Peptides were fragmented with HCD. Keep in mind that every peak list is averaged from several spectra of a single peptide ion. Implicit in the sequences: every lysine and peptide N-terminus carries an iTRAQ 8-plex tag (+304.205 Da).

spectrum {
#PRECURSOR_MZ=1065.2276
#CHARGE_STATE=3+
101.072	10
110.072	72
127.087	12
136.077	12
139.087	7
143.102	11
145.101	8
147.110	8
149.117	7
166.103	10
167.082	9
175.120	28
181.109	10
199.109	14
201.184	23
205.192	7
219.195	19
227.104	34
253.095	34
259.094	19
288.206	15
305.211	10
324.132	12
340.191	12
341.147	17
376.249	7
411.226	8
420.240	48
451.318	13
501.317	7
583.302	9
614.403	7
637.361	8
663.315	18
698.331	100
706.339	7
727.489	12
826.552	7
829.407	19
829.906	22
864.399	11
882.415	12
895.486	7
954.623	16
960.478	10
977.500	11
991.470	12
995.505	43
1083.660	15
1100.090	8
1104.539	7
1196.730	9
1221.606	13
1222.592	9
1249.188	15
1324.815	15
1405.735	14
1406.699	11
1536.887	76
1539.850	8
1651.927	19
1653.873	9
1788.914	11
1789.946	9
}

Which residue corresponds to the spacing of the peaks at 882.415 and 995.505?
Gap: 113.090 | Match: leucine or isoleucine (L/I) | Residue mass: 113.084

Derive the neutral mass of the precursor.
3192.661 Da [(m/z − 1.00728) × 3].

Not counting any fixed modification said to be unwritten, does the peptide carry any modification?
None to report.

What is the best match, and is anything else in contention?
DYDPSLPELAHDPDQIEQVLLNIVR, probability 0.99

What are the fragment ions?
mz,ion
101.072,immonium Q
110.072,immonium H
136.077,immonium Y
175.120,y1
199.109,PE-CO internal
227.104,PE internal
253.095,HD internal
305.211,intact tag
324.132,AHD internal
340.191,LPE internal
341.147,PDQ internal
411.226,PELA internal
420.240,b1
501.317,y4
583.302,b2
614.403,y5
637.361,PSLPEL internal
663.315,PELAHD internal
698.331,b3
727.489,y6
826.552,y7
829.407,b12++
829.906,b12++ isotope
864.399,b5-H2O
882.415,b5
954.623,y8
977.500,b6-H2O
995.505,b6
1083.660,y9
1100.090,y19++
1196.730,y10
1221.606,b8
1222.592,b8 isotope
1324.815,y11
1405.735,b10
1536.887,y13
1651.927,y14

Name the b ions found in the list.
b1, b2, b3, b5, b6, b8, b10 and b12.

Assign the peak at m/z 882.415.
Assignment for m/z 882.415: b5, i.e. the first 5 residues (DYDPS), charge 1+.